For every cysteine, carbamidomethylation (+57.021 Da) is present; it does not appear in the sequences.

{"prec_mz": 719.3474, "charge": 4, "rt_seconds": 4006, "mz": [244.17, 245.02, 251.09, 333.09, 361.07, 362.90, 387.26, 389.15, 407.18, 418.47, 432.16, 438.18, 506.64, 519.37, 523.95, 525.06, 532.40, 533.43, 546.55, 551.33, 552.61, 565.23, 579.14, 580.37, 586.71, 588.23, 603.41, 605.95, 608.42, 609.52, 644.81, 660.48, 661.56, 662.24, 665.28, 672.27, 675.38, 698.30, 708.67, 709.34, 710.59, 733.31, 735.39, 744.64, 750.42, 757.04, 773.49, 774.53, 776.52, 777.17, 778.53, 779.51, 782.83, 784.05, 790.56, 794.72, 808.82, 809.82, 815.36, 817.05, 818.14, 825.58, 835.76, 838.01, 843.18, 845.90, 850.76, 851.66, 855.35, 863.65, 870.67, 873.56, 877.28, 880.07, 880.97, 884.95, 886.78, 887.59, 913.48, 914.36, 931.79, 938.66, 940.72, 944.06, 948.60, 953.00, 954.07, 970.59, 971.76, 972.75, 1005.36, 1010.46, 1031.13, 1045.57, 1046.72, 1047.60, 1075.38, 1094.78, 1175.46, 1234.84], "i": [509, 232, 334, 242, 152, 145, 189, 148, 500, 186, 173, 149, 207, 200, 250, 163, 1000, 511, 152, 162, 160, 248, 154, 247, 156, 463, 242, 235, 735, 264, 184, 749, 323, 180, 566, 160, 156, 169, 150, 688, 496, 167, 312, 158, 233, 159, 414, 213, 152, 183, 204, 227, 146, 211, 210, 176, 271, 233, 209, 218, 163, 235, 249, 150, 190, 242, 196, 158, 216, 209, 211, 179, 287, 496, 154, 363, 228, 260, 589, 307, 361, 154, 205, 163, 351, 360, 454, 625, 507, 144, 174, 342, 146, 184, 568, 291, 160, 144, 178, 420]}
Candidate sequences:
1. VMSADDAAGLIKDGDQIGFGGFTGSGYPK (99%)
Modified residues: none | Molecular formula: C126H192N32O43S | Calculated monoisotopic mass: 2873.3542 Da | Precursor error: +2.2 ppm | Share of listed intensity explained: 22%
Assigned peaks:
244.17: y2
389.15: b4
407.18: y3
551.33: y5
608.42: y6
609.52: y6 13C
672.27: b7-H2O
708.67: y14++
709.34: y7
794.72: y16++ or b16++
913.48: y9
914.36: y9 13C
953.00: b19++
970.59: y10
1010.46: b21++
1234.84: b26++

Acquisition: The specimen is from Cutibacterium granulosum DSM 20700. Proteins were cut into peptides with trypsin. Fragment spectra were generated by CID and measured on Orbitrap Fusion Lumos. Fragment tolerance: 0.5 m/z.